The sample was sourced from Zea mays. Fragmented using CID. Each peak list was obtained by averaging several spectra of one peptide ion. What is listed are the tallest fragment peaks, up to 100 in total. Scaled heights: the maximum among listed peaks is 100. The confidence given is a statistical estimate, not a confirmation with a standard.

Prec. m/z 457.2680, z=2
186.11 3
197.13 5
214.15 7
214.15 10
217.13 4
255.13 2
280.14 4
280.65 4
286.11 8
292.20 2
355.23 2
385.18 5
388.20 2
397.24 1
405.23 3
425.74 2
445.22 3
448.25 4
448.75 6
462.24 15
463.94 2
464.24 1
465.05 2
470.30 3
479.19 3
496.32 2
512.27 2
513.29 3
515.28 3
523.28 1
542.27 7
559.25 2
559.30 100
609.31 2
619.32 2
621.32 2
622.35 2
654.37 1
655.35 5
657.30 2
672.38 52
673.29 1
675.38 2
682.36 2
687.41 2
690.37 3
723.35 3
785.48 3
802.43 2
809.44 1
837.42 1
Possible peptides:
1) QILPGMVR (confidence 0.99)
Chemical formula: C40H72N12O10S; Intensity explained: 75%; Stretches of unproven order: M6-R8
Fragment ions: y(3) +MVR 405.23, y(4) +G 462.24, y(5) +P 559.30, y(5)(2+) 280.14, y(6) +L 672.38, y(7) +I 785.48, b(3) +QIL 355.23, y(3)-NH3 388.20, y(4)-NH3 445.22, y(5)-NH3 542.27, y(6)-NH3 655.35, b(6)-H2O 622.35, a(2) 214.15, precursor-H2O(2+) 448.25, precursor-NH3(2+) 448.75, internal PGM 286.11, internal PGMV 385.18